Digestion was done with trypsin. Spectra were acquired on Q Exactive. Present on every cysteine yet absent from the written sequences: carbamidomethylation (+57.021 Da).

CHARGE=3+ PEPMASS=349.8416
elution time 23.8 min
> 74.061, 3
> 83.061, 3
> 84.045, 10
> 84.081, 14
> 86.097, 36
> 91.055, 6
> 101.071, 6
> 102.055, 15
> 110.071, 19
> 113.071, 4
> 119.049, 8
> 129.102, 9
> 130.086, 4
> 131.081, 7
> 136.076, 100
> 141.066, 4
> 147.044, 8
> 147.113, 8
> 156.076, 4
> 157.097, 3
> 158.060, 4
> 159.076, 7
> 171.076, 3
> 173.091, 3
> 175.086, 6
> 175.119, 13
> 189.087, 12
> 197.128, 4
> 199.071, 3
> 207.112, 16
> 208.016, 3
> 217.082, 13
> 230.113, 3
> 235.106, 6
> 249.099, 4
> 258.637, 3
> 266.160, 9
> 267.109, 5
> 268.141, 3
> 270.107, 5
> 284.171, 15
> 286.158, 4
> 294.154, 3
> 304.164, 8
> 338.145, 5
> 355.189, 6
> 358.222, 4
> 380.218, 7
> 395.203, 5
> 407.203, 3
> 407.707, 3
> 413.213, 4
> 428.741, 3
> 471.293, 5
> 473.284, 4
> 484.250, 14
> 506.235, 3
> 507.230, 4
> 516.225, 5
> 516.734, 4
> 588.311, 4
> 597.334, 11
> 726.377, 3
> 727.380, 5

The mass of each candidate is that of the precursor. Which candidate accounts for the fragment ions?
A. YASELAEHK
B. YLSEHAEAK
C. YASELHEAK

A
Counting the matched b and y ions gives 9 for A, 2 for B and 7 for C.

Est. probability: 99%
Explained peaks:
mz,ion
74.061,y1²⁺
84.045,E-H2O immonium
84.081,K-NH3 immonium
86.097,L/I immonium
102.055,E immonium
110.071,H immonium
129.102,y1-H2O
130.086,y1-NH3
131.081,int. AS-CO
136.076,Y immonium
141.066,int. AS-H2O
147.113,y1
159.076,int. AS
189.087,int. SE-CO
199.071,int. SE-H2O
207.112,y3²⁺
217.082,int. SE
235.106,b2
249.099,int. EH-H2O
266.160,y2-H2O
267.109,int. EH
284.171,y2
338.145,int. AEH
395.203,y3-H2O
413.213,y3
484.250,y4
597.334,y5
726.377,y6